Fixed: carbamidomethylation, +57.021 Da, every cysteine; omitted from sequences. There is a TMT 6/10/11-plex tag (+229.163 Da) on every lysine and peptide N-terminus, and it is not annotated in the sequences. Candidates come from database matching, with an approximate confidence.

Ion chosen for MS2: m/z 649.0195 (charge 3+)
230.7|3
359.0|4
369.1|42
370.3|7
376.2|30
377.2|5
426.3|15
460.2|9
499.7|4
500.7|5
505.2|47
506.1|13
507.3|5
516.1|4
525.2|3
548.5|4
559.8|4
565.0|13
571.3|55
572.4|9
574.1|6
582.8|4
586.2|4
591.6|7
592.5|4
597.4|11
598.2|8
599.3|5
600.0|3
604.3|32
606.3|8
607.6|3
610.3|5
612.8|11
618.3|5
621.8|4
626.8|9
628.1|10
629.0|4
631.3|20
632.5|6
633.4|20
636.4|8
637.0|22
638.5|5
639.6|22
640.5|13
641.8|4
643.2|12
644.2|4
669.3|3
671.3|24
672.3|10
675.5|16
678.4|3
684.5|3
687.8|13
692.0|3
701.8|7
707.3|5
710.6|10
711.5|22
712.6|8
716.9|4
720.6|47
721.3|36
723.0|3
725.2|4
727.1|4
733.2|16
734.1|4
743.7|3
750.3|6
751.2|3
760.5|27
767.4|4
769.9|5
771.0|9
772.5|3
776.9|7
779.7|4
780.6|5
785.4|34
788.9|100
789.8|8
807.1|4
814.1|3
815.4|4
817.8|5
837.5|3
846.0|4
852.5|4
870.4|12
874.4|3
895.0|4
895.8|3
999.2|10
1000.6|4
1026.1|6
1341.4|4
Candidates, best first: {"NLNPPSSSWEVEK": "99%"}
Elemental formula: C81[13C]8H139N19[15N]2O27
Calculated monoisotopic mass: 1944.0358 Da
Precursor error: +0.4 ppm
Explained intensity: 32%
Backbone bonds with an ion: 7 of 12
Taxon: Mus musculus
Ion assignments:
| m/z | ion |
|---|---|
| 376.2 | y1 |
| 505.2 | y2 |
| 604.3 | y3 |
| 460.2 | y5^2 |
| 639.6 | y9^2 |
| 687.8 | y10^2 |
| 571.3 | b3 |
| 852.5 | b6 |
| 671.3 | b10^2 |
| 720.6 | b11^2 |
| 785.4 | b12^2 |
| 643.2 | precursor-H2O^3 |
| 377.2 | y1+i |
| 506.1 | y2+i |
| 572.4 | b3+i |

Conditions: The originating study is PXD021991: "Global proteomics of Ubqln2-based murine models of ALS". The study's record names Homo sapiens and Mus musculus. Sample conditions: material: hippocampus; tmt channels: Ubqln2 knockout and wild type littermates mixed; method: TMT10-plex SPS-MS3, Orbitrap Fusion; fraction: 6. The proteins were cleaved with trypsin. Fragmentation type: CID. Fragment tolerance: 0.5 m/z.